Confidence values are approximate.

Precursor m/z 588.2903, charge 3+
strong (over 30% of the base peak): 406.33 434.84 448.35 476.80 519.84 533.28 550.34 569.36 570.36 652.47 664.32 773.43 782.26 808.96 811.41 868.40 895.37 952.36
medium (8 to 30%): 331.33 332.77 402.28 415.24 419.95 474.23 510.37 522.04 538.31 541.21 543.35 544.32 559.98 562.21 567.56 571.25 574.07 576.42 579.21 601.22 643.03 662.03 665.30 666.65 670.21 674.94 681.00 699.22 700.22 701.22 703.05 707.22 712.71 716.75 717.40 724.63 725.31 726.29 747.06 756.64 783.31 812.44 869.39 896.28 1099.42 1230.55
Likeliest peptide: AEDVFYGLGFMMALAK
Est. probability: 99%
Runners-up: none
Modified residues: none; Chemical formula: C82H123N17O22S2; Theoretical neutral mass: 1761.8470 Da; Mass error: +1.2 ppm; Intensity explained: 70%; Measured neutral mass: 1761.849 Da
Marked peaks:
782.26	b7
664.32	y6
868.40	y8
773.43	b14²⁺
476.80	b9²⁺
533.28	y5
811.41	y7
448.35	b8²⁺
519.84	y10²⁺
406.33	y7²⁺
952.36	b9
550.34	b10²⁺
434.84	y8²⁺
808.96	b15²⁺
895.37	b8
674.94	y12²⁺
725.31	b6
869.39	y8+i
402.28	y4
707.22	b6-H2O
562.21	b5
716.75	b13²⁺
783.31	b7+i
415.24	b4
1099.42	b10
665.30	y6+i
724.63	y13²⁺
812.44	y7+i
726.29	b6+i
332.77	y6²⁺
541.21	b10-H2O²⁺
601.22	y11²⁺
896.28	b8+i
331.33	y3
1230.55	b11

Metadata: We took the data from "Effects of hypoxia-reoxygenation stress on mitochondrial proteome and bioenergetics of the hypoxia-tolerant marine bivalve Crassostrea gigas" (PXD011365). Sample species: Magallana gigas. Conditions of this sample: material: gill mitochondria; extract: phosphoprotein-enriched mitochondrial proteins. Digested with trypsin. Fragment m/z values are accurate only to about 0.5.